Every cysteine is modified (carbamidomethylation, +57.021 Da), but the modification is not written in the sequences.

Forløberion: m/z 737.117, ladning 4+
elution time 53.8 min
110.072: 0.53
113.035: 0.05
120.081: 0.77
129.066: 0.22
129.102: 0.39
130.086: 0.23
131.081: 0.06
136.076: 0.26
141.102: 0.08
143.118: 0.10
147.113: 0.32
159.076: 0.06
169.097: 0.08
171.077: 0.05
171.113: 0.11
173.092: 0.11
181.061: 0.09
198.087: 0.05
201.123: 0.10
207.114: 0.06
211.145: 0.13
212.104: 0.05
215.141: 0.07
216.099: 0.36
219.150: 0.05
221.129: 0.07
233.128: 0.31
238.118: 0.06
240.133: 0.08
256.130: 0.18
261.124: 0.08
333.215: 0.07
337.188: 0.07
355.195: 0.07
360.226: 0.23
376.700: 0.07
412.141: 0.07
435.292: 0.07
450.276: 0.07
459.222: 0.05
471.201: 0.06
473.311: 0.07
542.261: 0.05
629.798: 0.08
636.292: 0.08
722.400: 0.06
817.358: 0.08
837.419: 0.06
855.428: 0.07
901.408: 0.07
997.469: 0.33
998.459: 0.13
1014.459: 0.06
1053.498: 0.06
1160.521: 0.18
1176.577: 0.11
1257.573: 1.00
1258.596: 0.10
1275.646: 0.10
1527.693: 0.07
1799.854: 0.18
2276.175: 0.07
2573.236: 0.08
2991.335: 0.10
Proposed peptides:
* IPASVSNTAGTFICNHVCYGVSHIAAAK 0.90
Chemical formula: C128H201N37O39S2
Intensity explained: 41%
Backbone bonds with an ion: 7 of 27
Source protein: Pyrrolidone-carboxylate peptidase (pcp, S5ZJT1)
Neutral mass: 2944.439 Da
Order not fixed by the main ion series: I1-P2, A3-F12, I13-H16, C18-H23
Peaks accounted for: imm. H at 110.072 | imm. F at 120.081 | y1-H2O at 129.102 | y1-NH3 at 130.086 | imm. Y at 136.076 | y1 at 147.113 | y2-NH3 at 201.123 | b2 at 211.145 | int. PAS-H2O at 238.118 | int. PAS at 256.130 | y4 at 360.226 | int. CNH at 412.141 | b5-H2O at 450.276 | y5 at 473.311 | y11 at 1176.577 | y12 at 1275.646 | y16 at 1799.854

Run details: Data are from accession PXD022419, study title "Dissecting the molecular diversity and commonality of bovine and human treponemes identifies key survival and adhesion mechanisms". Recorded for this sample: organism: Treponema pedis; material: cell pellet. Protein digestion was performed with trypsin. Data were collected on Q Exactive.